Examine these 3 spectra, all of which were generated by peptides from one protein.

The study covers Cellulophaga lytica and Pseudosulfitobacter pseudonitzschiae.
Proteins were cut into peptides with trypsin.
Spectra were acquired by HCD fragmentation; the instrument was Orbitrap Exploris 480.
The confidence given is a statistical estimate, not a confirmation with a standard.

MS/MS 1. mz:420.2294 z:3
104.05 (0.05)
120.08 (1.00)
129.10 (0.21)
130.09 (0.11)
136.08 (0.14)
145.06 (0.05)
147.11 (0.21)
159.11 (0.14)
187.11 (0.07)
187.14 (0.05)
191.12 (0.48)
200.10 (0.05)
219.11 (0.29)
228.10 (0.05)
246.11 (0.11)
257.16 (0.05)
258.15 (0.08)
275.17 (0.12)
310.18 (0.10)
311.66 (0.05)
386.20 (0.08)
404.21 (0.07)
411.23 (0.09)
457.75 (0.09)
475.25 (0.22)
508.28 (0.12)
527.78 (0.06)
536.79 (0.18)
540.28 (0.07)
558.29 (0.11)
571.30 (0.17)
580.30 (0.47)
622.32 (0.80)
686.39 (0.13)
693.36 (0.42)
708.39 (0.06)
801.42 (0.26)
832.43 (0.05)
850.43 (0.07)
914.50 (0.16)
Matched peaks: 147.11 y1 +K; 310.18 y2 +Y; 411.23 y3 +T; 558.29 y4 +F; 686.39 y5 +K; 801.42 y6 +D; 914.50 y7 +L; 457.75 y7^2; 508.28 y8^2 +T; 536.79 y9^2 +G; 580.30 y10^2 +S; 187.11 b2 +VS; 475.25 b9^2; 129.10 y1-18; 130.09 y1-17; 540.28 y4-18; 527.78 y9-18^2; 571.30 y10-18^2; 159.11 a2; 145.06 internal SG; 228.10 internal SGT-18; 246.11 internal SGT; 120.08 imm. F; 136.08 imm. Y
Peptide call: VSGTLDKFTYK [0.99]

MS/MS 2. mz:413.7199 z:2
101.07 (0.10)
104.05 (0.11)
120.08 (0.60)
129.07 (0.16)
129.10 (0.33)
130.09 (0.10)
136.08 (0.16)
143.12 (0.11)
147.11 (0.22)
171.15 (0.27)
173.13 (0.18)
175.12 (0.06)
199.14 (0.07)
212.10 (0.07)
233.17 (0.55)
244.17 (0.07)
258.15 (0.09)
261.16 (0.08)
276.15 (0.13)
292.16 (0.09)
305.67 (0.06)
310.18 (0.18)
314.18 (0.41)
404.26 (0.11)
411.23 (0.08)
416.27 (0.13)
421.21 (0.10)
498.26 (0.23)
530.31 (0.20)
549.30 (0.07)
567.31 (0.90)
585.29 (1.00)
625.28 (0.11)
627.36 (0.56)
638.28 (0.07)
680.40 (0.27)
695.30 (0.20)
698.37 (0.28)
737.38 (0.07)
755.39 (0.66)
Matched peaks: 147.11 y1 +K; 310.18 y2 +Y; 498.26 y4 +ST; 585.29 y5 +S; 698.37 y6 +L; 755.39 y7 +G; 129.07 b2 +AG; 129.10 y1-18; 130.09 y1-17; 292.16 y2-18; 737.38 y7-18; 101.07 a2; 258.15 internal GLS; 136.08 imm. Y
Peptide call: AGLSSTYK [0.99]

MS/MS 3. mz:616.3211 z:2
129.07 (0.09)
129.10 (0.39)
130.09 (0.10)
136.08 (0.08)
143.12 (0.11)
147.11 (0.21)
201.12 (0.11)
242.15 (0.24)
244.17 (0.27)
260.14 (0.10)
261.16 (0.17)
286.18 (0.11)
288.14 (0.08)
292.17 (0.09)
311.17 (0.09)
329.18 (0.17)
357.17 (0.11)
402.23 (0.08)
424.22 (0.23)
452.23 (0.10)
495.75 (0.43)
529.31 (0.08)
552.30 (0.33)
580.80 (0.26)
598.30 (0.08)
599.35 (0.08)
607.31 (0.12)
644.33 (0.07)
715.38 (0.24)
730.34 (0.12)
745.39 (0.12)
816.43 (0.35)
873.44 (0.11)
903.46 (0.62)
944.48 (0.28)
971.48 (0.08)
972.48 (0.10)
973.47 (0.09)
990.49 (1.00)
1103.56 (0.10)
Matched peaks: 147.11 y1 +K; 261.16 y2 +N; 424.22 y3 +Y; 715.38 y5 +YK; 816.43 y6 +T; 903.46 y7 +S; 452.23 y7^2; 990.49 y8 +S; 495.75 y8^2; 1103.56 y9 +L; 580.80 y10^2 +G; 129.07 b2 +AG; 242.15 b3 +L; 329.18 b4 +S; 971.48 b9; 129.10 y1-18; 130.09 y1-17; 972.48 y8-18; 973.47 y8-17; 311.17 b4-18; 607.31 prec-18^2; 201.12 internal LS; 292.17 internal YK; 136.08 imm. Y
Peptide call: AGLSSTYKYNK [0.99]

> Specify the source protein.
TonB-dependent receptor plug (Celly_0153, F0RGG3, Cellulophaga lytica).

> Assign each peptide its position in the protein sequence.
VSGTLDKFTYK (198-208), AGLSSTYK (284-291), AGLSSTYKYNK (284-294).

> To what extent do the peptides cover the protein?
Residue count: 22 covered of 621 total (4%).